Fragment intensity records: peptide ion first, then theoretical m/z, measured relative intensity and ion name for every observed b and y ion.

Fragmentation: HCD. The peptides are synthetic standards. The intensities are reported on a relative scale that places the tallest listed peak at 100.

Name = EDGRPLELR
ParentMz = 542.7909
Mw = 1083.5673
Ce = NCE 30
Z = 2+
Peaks
175.119	12% = y1
288.203	38% = y2
314.195	2% = y5(2+)
420.756	100% = y7(2+)
458.199	6% = b4
478.270	8% = y8(2+)
627.382	19% = y5
797.379	23% = b7
910.463	4% = b8
$$$$

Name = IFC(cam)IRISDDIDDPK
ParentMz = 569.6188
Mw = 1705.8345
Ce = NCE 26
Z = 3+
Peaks
147.113	4% = y1
244.166	63% = y2
261.160	16% = b2
359.193	1% = y3
421.190	4% = b3
560.776	5% = b9(2+)
587.304	5% = y5
617.318	1% = b10(2+)
643.833	13% = y11(2+)
690.376	2% = b5
702.330	3% = y6
723.848	100% = y12(2+)
732.345	5% = b12(2+)
797.383	66% = y13(2+)
803.460	1% = b6
1120.546	4% = b9
$$$$

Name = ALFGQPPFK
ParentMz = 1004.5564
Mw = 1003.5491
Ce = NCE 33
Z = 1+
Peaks
147.113	1% = y1
185.128	2% = b2
294.181	3% = y2
332.197	2% = b3
389.218	2% = b4
391.234	13% = y3
488.287	100% = y4
517.277	2% = b5
614.330	2% = b6
673.367	3% = y6
820.435	3% = y7
$$$$

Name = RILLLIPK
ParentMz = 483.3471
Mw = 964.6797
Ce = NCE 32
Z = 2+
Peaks
147.113	11% = y1
244.166	100% = y2
357.250	2% = y3
383.277	1% = b3
496.361	11% = b4
609.445	57% = b5
722.529	95% = b6
$$$$

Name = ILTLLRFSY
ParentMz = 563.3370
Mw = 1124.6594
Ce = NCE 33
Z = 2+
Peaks
182.081	8% = y1
227.175	17% = b2
269.113	2% = y2
328.223	5% = b3
416.182	1% = y3
572.283	7% = y4
685.367	22% = y5
710.492	1% = b6
798.451	19% = y6
857.561	1% = b7
899.499	100% = y7
944.593	2% = b8
1012.583	17% = y8
$$$$